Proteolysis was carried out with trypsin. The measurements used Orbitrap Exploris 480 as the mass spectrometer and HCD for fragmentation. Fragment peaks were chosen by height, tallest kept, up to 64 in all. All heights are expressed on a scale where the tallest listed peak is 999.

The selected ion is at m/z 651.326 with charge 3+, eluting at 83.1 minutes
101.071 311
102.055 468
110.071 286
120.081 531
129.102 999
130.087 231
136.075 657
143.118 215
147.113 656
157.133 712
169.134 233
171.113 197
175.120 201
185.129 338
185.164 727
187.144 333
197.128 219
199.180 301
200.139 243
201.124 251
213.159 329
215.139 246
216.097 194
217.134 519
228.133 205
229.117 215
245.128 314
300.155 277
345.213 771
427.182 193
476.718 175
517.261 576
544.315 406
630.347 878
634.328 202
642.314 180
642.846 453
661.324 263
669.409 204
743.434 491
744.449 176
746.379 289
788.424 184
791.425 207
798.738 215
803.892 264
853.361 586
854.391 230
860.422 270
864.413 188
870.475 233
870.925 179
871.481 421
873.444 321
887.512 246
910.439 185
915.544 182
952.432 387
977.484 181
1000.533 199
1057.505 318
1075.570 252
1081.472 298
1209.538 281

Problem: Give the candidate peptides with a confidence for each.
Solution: {"YFRPC[Carbamidomethyl]EVEQLLGDPTK": "99%"}

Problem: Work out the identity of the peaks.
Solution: {"129.102": "y1-H2O+", "630.347": "y6+", "345.213": "y3+", "136.075": "Y immonium", "147.113": "y1+", "853.361": "b6+", "517.261": "y5+", "120.081": "F immonium", "743.434": "y7+", "102.055": "E immonium", "871.481": "y8+", "952.432": "b7+", "101.071": "Q immonium", "1081.472": "b8+", "1209.538": "b9+", "130.087": "y1-NH3+", "1000.533": "y9+", "427.182": "b6++", "476.718": "b7++"}

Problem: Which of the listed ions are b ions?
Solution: b6, b7, b8 and b9.

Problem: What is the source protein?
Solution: GDP-mannose 4,6-dehydratase (gmd_4, A0A6N2U7A7, Bacteroides intestinalis), residues 305 to 320 (other genes whose proteins hold it: 2).

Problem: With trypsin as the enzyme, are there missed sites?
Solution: None present.

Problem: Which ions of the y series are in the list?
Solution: y1, y3, y5, y6, y7, y8 and y9.